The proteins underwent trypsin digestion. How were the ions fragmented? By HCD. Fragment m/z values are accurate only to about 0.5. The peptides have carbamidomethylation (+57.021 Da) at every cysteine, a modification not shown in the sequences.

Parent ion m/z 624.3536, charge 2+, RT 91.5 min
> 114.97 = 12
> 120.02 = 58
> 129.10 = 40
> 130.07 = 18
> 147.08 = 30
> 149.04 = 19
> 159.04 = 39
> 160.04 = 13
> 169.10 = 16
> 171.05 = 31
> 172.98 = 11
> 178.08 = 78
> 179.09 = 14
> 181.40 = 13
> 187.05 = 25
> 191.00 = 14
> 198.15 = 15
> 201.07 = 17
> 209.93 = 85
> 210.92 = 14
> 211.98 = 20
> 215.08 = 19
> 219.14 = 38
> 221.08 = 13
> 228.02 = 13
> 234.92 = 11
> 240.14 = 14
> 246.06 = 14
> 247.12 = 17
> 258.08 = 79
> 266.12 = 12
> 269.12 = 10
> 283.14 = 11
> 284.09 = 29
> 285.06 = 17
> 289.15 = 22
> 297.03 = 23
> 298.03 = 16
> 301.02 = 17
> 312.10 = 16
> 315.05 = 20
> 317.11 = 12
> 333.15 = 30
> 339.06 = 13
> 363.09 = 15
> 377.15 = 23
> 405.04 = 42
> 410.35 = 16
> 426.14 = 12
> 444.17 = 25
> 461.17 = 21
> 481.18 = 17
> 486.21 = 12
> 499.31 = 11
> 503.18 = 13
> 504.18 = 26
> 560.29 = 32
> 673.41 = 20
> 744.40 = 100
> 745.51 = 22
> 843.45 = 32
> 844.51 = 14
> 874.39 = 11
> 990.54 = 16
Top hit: [+43.0058]-DVFVAIVQSVK
Posterior probability: 90%
Mods: carbamylation on the N-terminus
Precursor mass error: +0.4 ppm
Intensity explained: 44%
Cleavages seen: 10 of 10
Precursor neutral mass: 1246.693 Da
Order not fixed by the main ion series: none
Assignments: 744.40 y(7), 258.08 b(2), 120.02 immonium F, 405.04 b(3), 129.10 y(1)-H2O, 159.04 b(1), 560.29 y(5), 843.45 y(8), 333.15 y(3), 147.08 y(1), 504.18 b(4), 444.17 y(4)-NH3, 377.15 a(3), 745.51 y(7) M+1, 461.17 y(4), 673.41 y(6), 990.54 y(9), 844.51 y(8) M+1, 246.06 y(2), 486.21 b(4)-H2O